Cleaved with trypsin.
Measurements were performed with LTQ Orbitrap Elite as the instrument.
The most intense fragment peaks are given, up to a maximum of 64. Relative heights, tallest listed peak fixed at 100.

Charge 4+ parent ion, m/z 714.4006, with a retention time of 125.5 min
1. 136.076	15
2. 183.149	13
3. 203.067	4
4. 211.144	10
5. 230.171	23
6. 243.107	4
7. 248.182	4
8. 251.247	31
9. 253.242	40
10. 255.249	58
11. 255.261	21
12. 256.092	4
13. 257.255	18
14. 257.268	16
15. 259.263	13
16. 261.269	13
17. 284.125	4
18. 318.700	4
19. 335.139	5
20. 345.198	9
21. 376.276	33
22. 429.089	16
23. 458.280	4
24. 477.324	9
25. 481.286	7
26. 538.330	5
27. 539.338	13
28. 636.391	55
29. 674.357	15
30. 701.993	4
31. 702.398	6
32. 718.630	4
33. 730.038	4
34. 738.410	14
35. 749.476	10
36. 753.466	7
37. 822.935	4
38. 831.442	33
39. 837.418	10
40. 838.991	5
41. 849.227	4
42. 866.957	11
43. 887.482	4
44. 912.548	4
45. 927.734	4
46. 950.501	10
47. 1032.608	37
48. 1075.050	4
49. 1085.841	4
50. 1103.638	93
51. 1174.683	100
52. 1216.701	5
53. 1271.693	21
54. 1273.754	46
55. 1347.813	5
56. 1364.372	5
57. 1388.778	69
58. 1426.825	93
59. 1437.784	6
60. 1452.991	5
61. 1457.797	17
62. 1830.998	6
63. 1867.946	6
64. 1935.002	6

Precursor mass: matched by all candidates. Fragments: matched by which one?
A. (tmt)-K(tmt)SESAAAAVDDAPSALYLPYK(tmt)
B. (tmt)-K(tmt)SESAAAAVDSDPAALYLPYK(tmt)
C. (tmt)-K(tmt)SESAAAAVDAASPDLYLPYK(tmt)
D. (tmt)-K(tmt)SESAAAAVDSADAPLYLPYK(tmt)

D
For the b and y ions, the match counts are 12 for A, 13 for B, 12 for C and 15 for D.

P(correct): 0.99
Peaks accounted for: 1174.683 b8, 1103.638 b7, 1388.778 b10, 636.391 y3, 1273.754 b9, 1032.608 b6, 831.442 b13 2+, 376.276 y1, 230.171 intact tag, 1457.797 b11-H2O, 136.076 imm Y, 738.410 b11 2+, 539.338 y2, 183.149 internal PL-CO, 866.957 b14 2+, 211.144 internal PL, 749.476 y4, 481.286 b5 2+, 822.935 b13-NH3 2+, 318.700 y3 2+, 912.548 y5, 203.067 internal DS, 284.125 internal DAP